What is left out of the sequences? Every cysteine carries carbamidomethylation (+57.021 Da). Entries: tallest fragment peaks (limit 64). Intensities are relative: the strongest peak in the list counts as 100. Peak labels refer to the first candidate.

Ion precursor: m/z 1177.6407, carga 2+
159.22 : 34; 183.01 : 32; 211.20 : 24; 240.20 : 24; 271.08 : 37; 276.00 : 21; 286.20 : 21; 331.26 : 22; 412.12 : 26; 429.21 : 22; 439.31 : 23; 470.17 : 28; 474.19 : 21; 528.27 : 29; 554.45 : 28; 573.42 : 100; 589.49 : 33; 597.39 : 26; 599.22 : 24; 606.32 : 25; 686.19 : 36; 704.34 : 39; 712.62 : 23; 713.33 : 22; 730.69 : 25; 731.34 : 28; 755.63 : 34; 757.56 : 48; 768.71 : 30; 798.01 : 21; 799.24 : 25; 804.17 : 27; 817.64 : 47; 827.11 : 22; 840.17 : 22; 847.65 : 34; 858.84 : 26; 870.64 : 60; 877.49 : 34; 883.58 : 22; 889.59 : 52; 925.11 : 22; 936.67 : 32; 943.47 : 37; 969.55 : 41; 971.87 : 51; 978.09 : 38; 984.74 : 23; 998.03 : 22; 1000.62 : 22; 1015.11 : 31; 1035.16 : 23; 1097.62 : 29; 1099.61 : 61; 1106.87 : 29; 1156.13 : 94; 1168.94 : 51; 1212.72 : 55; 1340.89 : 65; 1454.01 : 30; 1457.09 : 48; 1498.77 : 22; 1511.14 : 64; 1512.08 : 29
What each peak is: 573.42 [y5+], 757.56 [y7+], 1099.61 [y10+], 1212.72 [y11+], 1340.89 [y12+], 1454.01 [y13+], 1511.14 [y14+], 978.09 [y18++], 731.34 [b7+], 1498.77 [b14+], 470.17 [b5-NH3+], 599.22 [b6-NH3+], 713.33 [b7-H2O+], 883.58 [b9-H2O+], 1168.94 [p-H2O++], 1512.08 [y14+ 13C]
Match: GQTISEDLGIKLENVALPMLGR (98%)
Modified residues: none
Formula: C102H176N28O33S
Monoisotopic mass: 2353.2675 Da
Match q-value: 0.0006
Observed mass: 2353.267 Da
Residues whose order the peaks leave open: G1-I4, S5-D7, E13-N14, A16-L17, P18-R22

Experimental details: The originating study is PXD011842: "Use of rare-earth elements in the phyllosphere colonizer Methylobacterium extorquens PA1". Origin (species): Methylorubrum extorquens PA1. Sample details: strain: PA1; material: bacterial cells. The proteins underwent trypsin digestion. Instrument: Orbitrap Fusion; fragmentation: HCD. Fragment masses are of low resolution, good to about 0.5 m/z.